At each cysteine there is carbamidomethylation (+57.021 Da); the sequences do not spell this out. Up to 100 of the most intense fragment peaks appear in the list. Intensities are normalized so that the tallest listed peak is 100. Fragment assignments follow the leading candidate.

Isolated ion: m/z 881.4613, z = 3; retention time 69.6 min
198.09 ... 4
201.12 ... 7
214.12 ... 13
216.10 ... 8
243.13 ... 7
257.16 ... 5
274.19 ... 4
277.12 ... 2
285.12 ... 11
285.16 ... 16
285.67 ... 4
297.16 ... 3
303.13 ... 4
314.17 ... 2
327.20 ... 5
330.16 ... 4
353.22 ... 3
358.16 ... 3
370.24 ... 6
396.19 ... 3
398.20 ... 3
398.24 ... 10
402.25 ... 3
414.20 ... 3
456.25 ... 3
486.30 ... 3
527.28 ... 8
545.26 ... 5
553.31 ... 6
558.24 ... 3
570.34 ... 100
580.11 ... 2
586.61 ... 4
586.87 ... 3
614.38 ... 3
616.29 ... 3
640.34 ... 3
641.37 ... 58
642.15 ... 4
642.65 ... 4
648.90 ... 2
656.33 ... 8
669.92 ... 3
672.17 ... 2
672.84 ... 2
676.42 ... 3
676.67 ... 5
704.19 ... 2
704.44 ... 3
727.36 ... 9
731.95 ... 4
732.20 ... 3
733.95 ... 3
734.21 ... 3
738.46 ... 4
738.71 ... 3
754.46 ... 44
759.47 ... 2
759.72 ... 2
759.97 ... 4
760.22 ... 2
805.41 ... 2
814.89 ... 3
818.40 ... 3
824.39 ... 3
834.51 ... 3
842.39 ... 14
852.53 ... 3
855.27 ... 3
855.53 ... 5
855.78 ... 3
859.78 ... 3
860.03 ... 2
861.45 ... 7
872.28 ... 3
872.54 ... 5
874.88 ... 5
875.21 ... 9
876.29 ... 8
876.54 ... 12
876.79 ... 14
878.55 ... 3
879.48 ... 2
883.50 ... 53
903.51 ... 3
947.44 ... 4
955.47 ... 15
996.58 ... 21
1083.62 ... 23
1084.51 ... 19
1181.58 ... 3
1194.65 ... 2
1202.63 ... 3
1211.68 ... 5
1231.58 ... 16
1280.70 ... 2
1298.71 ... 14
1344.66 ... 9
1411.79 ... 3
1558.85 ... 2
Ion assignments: 274.19 = y2 +VR; 402.25 = y3 +Q; 570.34 = y5 +PA; 285.67 = y5++; 641.37 = y6 +A; 754.46 = y7 +L; 883.50 = y8 +E; 996.58 = y9 +L; 1083.62 = y10 +S; 1211.68 = y11 +Q; 1298.71 = y12 +S; 1411.79 = y13 +I; 1558.85 = y14 +F; 214.12 = b3 +AAA; 285.16 = b4 +A; 398.24 = b5 +L; 527.28 = b6 +E; 656.33 = b7 +E; 727.36 = b8 +A; 842.39 = b9 +D; 955.47 = b10 +I; 1084.51 = b11 +E; 1231.58 = b12 +F; 1344.66 = b13 +I; 257.16 = y2-NH3; 553.31 = y5-NH3; 1194.65 = y11-NH3; 1280.70 = y12-H2O; 370.24 = a5; 198.09 = int(SQ-H2O); 201.12 = int(IS); 216.10 = int(SQ); 243.13 = int(LE); 277.12 = int(EF); 285.12 = int(SQS-H2O); 297.16 = int(PAQ); 303.13 = int(SQS); 314.17 = int(ALE); 327.20 = int(AAAL); 330.16 = int(SLE); 353.22 = int(LAPA); 358.16 = int(DIE)
Matches:
#1 AAAALEEADIEFISQSLELAPAQVR | 99%
Theoretical neutral mass: 2641.3599 Da | Backbone bonds with an ion: 20 of 24 | Protein match: Uncharacterized protein slr0039 (slr0039, Q55458) | Residues: 50-74 | Taxon: Synechocystis sp. | Stretches of unproven order: P21-A22, V24-R25

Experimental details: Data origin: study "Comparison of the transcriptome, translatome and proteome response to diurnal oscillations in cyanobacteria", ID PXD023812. Species of origin: Synechocystis sp. PCC 6803 substr. GT-I. Experimental condition: strain: PCC 6803 substrain GT-I; material: cells; medium: BG-11; setting: turbidostat photobioreactor, artificial day-night light regime, 7% CO2. For digestion, trypsin was used. Run on Q Exactive HF, fragmented with HCD.